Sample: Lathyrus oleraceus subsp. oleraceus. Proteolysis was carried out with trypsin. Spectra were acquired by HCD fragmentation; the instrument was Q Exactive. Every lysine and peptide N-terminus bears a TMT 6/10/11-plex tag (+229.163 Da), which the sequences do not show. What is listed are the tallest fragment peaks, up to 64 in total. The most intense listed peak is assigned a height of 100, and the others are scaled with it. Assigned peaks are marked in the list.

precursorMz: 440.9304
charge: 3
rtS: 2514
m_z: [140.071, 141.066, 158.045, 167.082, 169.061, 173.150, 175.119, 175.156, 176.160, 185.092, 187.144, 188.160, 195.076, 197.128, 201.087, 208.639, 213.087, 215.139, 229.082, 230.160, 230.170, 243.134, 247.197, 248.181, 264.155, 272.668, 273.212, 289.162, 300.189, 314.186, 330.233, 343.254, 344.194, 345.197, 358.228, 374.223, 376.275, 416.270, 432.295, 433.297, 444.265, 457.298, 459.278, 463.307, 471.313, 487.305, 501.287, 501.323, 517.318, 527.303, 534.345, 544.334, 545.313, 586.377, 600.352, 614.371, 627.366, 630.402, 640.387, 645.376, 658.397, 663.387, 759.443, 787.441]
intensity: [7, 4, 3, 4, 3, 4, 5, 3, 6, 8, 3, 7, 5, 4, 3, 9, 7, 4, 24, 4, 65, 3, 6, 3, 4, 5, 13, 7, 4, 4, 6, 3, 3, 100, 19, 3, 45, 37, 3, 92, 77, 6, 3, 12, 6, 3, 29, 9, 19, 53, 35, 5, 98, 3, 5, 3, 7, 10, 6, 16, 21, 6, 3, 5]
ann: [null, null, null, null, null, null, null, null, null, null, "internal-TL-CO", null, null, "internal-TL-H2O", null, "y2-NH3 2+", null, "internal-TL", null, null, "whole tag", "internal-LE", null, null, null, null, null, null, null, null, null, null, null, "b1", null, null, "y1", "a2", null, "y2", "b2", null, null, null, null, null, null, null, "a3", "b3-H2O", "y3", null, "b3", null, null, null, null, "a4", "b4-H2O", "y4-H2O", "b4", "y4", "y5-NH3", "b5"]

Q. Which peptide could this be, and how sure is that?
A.
#1 DVTLETGK - confident, 99%

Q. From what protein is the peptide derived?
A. Seed biotin-containing protein SBP65 (SBP65, Q41060, Pisum sativum), residues 296 to 303 (shared; other genes: 1).

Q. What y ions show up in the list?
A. y1, y2, y3 and y4.